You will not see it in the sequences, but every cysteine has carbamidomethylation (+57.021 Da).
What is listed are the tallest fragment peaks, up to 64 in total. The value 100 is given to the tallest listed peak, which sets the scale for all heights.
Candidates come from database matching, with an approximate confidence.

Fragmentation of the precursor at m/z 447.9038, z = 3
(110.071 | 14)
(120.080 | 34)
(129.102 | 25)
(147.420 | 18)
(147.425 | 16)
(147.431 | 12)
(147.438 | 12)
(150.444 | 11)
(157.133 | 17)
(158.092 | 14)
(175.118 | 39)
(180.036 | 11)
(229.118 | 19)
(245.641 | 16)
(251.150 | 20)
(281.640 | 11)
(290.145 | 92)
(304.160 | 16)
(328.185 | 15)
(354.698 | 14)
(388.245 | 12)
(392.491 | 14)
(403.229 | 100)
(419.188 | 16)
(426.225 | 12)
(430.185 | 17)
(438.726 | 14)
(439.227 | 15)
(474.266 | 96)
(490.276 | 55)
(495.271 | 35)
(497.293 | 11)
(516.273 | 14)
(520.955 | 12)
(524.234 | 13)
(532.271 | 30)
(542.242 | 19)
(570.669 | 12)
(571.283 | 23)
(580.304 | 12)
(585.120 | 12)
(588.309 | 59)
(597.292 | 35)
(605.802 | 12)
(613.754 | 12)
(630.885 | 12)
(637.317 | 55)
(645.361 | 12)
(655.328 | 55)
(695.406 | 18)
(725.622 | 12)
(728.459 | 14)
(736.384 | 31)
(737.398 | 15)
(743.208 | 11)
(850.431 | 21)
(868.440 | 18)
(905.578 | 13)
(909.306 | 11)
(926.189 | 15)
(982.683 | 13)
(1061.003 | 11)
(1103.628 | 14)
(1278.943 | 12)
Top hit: IPDLTDVNAIDR
How sure: 0.98
Runners-up: none
Formula: C57H96N16O21; Theoretical neutral mass: 1340.6936 Da; Error: -3.0 ppm; Explained intensity: 45%; Observed mass: 1340.690 Da; Stretches of unproven order: I1-D6
Peak identities: y1-NH3 (158.092), y1 (175.118), internal DL (229.118), y2 (290.145), y3 (403.229), y4 (474.266), internal PDLTD (542.242), y5-NH3 (571.283), y5 (588.309), y11-H2O(2+) (605.802), b6-H2O (637.317), b6 (655.328), b7-H2O (736.384), b8-H2O (850.431), b8 (868.440)

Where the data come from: Sample conditions: run type: standard. Fragmentation: HCD. Source: synthetic peptides.